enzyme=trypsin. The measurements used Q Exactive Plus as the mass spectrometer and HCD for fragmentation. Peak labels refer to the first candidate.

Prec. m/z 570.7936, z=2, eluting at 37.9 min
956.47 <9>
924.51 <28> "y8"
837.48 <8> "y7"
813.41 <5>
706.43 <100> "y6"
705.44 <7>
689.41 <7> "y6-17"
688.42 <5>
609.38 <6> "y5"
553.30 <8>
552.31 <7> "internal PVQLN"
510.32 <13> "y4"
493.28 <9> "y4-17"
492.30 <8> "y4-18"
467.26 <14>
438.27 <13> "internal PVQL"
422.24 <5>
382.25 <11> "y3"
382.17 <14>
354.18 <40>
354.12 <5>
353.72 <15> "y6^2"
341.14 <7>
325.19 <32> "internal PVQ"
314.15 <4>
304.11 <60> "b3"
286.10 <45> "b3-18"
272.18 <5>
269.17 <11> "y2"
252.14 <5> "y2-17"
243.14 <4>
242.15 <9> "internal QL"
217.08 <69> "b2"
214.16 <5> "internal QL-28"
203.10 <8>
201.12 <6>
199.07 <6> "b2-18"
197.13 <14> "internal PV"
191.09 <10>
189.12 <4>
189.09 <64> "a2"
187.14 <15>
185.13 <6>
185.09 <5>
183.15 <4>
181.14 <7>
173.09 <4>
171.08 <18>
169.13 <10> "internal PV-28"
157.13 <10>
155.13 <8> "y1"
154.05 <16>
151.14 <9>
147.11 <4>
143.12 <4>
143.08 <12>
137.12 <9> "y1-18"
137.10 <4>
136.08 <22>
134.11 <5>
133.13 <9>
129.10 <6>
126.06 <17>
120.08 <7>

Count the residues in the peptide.
10 amino acid residues.

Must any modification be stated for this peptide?
Yes. Modification list: a heavy SILAC label on K10.

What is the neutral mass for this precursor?
Take the m/z, subtract 1.00728, multiply what remains by 2, and you get 1139.573 Da.

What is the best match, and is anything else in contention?
SESMPVQLNK[Label:13C(6)15N(2)] (99%)